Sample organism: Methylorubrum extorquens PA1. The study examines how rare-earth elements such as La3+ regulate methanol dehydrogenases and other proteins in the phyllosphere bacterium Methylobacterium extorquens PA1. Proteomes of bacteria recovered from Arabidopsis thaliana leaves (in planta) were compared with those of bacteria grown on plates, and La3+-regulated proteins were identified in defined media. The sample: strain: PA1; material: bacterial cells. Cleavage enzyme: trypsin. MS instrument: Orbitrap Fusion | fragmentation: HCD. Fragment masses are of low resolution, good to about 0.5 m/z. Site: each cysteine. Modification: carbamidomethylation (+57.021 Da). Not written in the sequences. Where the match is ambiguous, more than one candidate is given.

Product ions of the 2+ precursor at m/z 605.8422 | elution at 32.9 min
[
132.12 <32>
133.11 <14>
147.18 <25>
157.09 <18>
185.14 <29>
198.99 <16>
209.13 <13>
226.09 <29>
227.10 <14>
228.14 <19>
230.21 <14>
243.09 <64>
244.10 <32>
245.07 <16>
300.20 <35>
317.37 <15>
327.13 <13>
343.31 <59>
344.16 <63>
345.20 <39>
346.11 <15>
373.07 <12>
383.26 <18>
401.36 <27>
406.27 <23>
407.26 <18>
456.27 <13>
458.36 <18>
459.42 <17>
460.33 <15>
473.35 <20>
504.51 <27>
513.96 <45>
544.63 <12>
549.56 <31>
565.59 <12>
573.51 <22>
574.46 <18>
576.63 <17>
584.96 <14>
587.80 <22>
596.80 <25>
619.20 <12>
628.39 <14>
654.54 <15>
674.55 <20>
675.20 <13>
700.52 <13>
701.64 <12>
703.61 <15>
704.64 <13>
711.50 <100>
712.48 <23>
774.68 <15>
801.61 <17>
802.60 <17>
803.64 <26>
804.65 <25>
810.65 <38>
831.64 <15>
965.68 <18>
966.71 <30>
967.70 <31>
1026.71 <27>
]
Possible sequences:
- LADTVGSHLAVK (99%)
PTMs: none; Elemental formula: C53H91N15O17; Theoretical neutral mass: 1209.6717 Da; Mass error: -1.6 ppm; Matched intensity: 32%; Backbone bonds with an ion: 8 of 11
Peaks accounted for:
[
132.12 <32> unassigned
133.11 <14> unassigned
147.18 <25> y1
157.09 <18> a2
185.14 <29> b2
198.99 <16> unassigned
209.13 <13> unassigned
226.09 <29> unassigned
227.10 <14> unassigned
228.14 <19> unassigned
230.21 <14> unassigned
243.09 <64> unassigned
244.10 <32> unassigned
245.07 <16> unassigned
300.20 <35> b3
317.37 <15> y3
327.13 <13> unassigned
343.31 <59> unassigned
344.16 <63> unassigned
345.20 <39> unassigned
346.11 <15> unassigned
373.07 <12> unassigned
383.26 <18> b4-H2O
401.36 <27> b4
406.27 <23> unassigned
407.26 <18> unassigned
456.27 <13> unassigned
458.36 <18> unassigned
459.42 <17> unassigned
460.33 <15> unassigned
473.35 <20> unassigned
504.51 <27> unassigned
513.96 <45> y10 2+
544.63 <12> unassigned
549.56 <31> y11 2+ or y5-H2O
565.59 <12> unassigned
573.51 <22> unassigned
574.46 <18> unassigned
576.63 <17> unassigned
584.96 <14> unassigned
587.80 <22> unassigned
596.80 <25> precursor-H2O 2+
619.20 <12> unassigned
628.39 <14> unassigned
654.54 <15> y6
674.55 <20> unassigned
675.20 <13> unassigned
700.52 <13> unassigned
701.64 <12> unassigned
703.61 <15> unassigned
704.64 <13> unassigned
711.50 <100> y7
712.48 <23> y7 isotope
774.68 <15> unassigned
801.61 <17> unassigned
802.60 <17> unassigned
803.64 <26> unassigned
804.65 <25> unassigned
810.65 <38> y8
831.64 <15> unassigned
965.68 <18> b10
966.71 <30> unassigned
967.70 <31> unassigned
1026.71 <27> y10
]